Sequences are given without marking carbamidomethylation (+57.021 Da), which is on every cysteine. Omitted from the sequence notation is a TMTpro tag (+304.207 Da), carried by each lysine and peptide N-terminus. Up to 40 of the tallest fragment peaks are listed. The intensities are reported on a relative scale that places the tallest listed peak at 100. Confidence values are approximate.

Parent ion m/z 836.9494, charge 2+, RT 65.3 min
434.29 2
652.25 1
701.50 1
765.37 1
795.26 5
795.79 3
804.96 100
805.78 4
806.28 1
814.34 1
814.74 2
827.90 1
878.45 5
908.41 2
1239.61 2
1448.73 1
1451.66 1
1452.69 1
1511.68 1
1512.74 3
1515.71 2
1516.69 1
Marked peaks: b5 (878.45) | y7 (795.26) | y8 (908.41) | b4 (765.37) | b3 (652.25)
Peptide: EM[Oxidation]ALLPYTSTAR (confidence 0.90)
Formula: C67[13C]7H122N16[15N]2O23S; Protein match: Small ribosomal subunit protein bS18 (rpsR, A0A291QC60); Precursor neutral mass: 1671.884 Da; Order not fixed by the main ion series: E1-A3, P6-R12

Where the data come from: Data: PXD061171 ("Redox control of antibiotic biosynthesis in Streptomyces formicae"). The sample was obtained from Streptomyces formicae. Sample details: material: whole-cell biomass; medium: SFM agar; time: 5 days growth. The peptides come from proteins digested with trypsin. Tandem mass spectra were obtained on Orbitrap Eclipse by means of CID fragmentation. Fragments were measured at unit resolution, so match them within 0.5 m/z.